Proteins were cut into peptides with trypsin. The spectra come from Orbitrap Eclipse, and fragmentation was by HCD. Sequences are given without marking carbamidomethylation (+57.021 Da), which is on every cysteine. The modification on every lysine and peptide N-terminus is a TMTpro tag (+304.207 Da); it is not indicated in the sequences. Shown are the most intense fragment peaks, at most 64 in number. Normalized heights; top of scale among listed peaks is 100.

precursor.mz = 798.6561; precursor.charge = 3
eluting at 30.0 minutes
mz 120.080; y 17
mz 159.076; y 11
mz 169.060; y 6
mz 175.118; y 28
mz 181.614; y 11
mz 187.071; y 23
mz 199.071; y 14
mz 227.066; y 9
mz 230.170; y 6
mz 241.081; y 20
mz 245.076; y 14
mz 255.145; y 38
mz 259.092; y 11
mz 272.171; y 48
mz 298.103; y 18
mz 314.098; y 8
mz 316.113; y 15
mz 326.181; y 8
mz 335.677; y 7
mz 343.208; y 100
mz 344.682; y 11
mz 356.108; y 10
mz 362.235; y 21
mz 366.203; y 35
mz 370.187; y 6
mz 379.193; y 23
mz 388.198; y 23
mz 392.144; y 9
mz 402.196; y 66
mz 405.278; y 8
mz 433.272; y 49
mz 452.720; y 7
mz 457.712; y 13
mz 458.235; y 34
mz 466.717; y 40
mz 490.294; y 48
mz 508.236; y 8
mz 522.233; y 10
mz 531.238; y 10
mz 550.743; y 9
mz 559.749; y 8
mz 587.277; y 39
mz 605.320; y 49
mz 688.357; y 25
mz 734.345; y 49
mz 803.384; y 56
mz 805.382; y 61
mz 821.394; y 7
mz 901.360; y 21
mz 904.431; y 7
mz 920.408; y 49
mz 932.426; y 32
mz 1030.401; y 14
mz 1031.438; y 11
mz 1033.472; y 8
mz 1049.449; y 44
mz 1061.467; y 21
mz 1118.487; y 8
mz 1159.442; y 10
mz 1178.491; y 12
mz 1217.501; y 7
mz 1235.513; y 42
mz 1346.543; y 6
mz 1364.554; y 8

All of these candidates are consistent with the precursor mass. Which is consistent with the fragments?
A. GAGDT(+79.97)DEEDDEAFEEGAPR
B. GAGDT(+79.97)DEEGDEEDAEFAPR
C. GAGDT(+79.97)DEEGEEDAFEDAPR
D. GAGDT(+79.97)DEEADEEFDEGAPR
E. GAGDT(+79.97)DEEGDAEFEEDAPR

C. b and y ions matched: 13 for A, 14 for B, 19 for C, 14 for D and 15 for E.

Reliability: high, 99%
Explained peaks: Imm-F 120.080, internal EG-28 159.076, internal EG-18 169.060, y1 175.118, internal EG 187.071, internal DE-18 227.066, internal EE-18 241.081, internal DE 245.076, y2-17 255.145, internal EE 259.092, y2 272.171, internal EEG-18 298.103, internal EEG 316.113, y3-17 326.181, y3 343.208, b1 362.235, internal FED 392.144, a2 405.278, b2 433.272, y4 458.235, b3 490.294, y5 587.277, b4 605.320, b5-98 688.357, y6 734.345, b6-98 803.384, y7 805.382, b6 901.360, y8 920.408, b7-98 932.426, b7 1030.401, y9-18 1031.438, y9 1049.449, b8-98 1061.467, b9-98 1118.487, b8 1159.442, y10 1178.491, y11-18 1217.501, y11 1235.513, y12-18 1346.543, y12 1364.554